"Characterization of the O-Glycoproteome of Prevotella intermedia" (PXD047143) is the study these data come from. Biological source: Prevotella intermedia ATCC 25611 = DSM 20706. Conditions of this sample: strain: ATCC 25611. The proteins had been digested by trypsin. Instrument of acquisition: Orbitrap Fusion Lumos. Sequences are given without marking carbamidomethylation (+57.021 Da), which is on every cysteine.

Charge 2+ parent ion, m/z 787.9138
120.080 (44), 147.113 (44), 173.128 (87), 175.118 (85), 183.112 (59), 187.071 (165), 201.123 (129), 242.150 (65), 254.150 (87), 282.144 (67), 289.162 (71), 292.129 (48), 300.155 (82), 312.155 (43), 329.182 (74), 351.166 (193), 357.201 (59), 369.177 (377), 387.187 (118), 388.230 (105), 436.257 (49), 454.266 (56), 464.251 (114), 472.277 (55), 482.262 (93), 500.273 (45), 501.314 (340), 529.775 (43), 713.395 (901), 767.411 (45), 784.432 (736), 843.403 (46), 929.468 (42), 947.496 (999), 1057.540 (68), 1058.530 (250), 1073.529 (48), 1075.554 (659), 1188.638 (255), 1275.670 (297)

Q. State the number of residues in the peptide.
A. It contains 14 residues.

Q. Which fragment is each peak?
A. int. IS-CO at 173.128, y1 at 175.118, int. IS-H2O at 183.112, b2 at 187.071, int. IS at 201.123, int. LQ at 242.150, b3-H2O at 282.144, y2 at 289.162, int. QY at 292.129, b3 at 300.155, int. SLQ at 329.182, b4-H2O at 369.177, b4 at 387.187, y3 at 388.230, a5 at 472.277, b5-H2O at 482.262, b5 at 500.273, y4 at 501.314, y6 at 713.395, y7-NH3 at 767.411, y7 at 784.432, y8 at 947.496, y9-H2O at 1057.540, y9-NH3 at 1058.530, y9 at 1075.554, y10 at 1188.638, y11 at 1275.670

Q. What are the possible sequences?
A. EGISLQYAPDIVNR
Confidence: 0.99

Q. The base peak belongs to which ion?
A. m/z 947.496: y8, the last 8 residues (YAPDIVNR), charge 1+.

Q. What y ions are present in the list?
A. y1, y2, y3, y4, y6, y7, y8, y9, y10 and y11.

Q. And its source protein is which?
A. Glutamine cyclotransferase (CLI71_04030, A0A2A6EGP4), residues 242 to 255 (not unique: other genes encoding it, 1).